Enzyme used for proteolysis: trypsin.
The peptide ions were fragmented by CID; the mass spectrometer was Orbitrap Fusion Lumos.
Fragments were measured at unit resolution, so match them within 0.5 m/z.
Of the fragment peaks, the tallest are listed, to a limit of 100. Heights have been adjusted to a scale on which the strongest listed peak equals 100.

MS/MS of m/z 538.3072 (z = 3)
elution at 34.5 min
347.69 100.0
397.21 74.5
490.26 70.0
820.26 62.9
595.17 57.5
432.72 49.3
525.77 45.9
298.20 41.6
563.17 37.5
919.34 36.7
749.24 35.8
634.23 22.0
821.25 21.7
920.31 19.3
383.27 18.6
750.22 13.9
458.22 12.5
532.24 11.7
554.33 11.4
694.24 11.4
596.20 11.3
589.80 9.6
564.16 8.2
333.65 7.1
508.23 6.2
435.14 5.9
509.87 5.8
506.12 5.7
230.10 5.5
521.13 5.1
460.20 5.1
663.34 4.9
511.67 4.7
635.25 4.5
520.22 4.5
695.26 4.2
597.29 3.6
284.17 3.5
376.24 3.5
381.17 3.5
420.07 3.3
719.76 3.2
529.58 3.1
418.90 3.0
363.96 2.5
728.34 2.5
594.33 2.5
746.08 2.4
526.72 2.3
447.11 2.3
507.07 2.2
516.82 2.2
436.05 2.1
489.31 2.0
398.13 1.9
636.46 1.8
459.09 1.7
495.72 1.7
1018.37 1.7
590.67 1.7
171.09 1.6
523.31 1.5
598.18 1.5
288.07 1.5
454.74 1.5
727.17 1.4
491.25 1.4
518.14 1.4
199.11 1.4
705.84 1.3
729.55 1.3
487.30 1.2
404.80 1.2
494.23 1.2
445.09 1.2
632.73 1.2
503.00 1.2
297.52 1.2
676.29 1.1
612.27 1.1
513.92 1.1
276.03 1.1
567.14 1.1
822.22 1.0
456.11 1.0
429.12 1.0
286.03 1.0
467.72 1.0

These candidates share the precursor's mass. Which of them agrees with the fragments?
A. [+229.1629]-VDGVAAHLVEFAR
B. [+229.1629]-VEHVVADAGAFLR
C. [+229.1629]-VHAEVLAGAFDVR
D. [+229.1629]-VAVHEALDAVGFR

The answer is B, [+229.1629]-VEHVVADAGAFLR. Tally of matched b and y ions: 3 for A, 24 for B, 3 for C and 5 for D.

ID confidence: confident
Peak assignments:
- y3, 435.14
- y4, 506.12
- y5, 563.17
- y6, 634.23
- y7, 749.24
- y8, 820.26
- y9, 919.34
- y9^2+, 460.20
- y10^2+, 509.87
- b2, 458.22
- b3, 595.17
- b3^2+, 298.20
- b4, 694.24
- b4^2+, 347.69
- b5^2+, 397.21
- b6^2+, 432.72
- b7^2+, 490.26
- b8^2+, 525.77
- b9^2+, 554.33
- b10^2+, 589.80
- b11^2+, 663.34
- b12^2+, 719.76
- precursor-18^3+, 532.24
- y3 iso1, 436.05
- b2 iso1, 459.09
- y4 iso1, 507.07
- y5 iso1, 564.16
- b3 iso1, 596.20
- y6 iso1, 635.25
- b4 iso1, 695.26
- y7 iso1, 750.22
- y8 iso1, 821.25
- y9 iso1, 920.31